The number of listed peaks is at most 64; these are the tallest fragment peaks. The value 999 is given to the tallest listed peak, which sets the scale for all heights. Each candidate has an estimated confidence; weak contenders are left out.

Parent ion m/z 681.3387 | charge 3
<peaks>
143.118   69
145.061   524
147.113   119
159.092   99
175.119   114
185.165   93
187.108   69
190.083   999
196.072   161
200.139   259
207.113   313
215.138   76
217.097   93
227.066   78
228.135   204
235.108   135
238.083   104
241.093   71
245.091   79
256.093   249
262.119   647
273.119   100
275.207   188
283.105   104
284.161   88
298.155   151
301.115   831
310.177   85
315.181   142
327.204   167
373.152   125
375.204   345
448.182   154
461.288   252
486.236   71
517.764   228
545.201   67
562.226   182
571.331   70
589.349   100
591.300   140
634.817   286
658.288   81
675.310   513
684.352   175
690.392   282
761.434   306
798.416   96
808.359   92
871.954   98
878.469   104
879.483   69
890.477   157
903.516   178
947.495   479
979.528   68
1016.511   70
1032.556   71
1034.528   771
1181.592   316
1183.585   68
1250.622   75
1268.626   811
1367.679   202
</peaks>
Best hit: [Carbamidomethyl]-DQFNLVSFSGEATQWKK 0.70
Precursor neutral mass: 2040.994 Da
What each peak is:
a1	145.061
y1	147.113
immonium W	159.092
internal VS	187.108
internal NL-CO	200.139
internal SF-CO	207.113
internal SF-H2O	217.097
internal NL	228.135
internal SF	235.108
internal FN	262.119
a2	273.119
y2	275.207
b2-H2O	283.105
b2	301.115
internal WK	315.181
internal NLV	327.204
internal FNL	375.204
b3	448.182
y3	461.288
y9^2	517.764
b4-NH3	545.201
b4	562.226
y4-H2O	571.331
y4	589.349
y10^2	591.300
y11^2	634.817
b5-NH3	658.288
b5	675.310
y12^2	684.352
y5	690.392
y6	761.434
y7	890.477
y8	947.495
y9-H2O	1016.511
y9	1034.528
y10	1181.592
y11-H2O	1250.622
y11	1268.626

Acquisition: The biological source of the sample is Sus scrofa domesticus. Recorded for this sample: material: decellularized heart extracellular matrix hydrogel. Digest: trypsin. Run on Q Exactive HF, fragmented with HCD.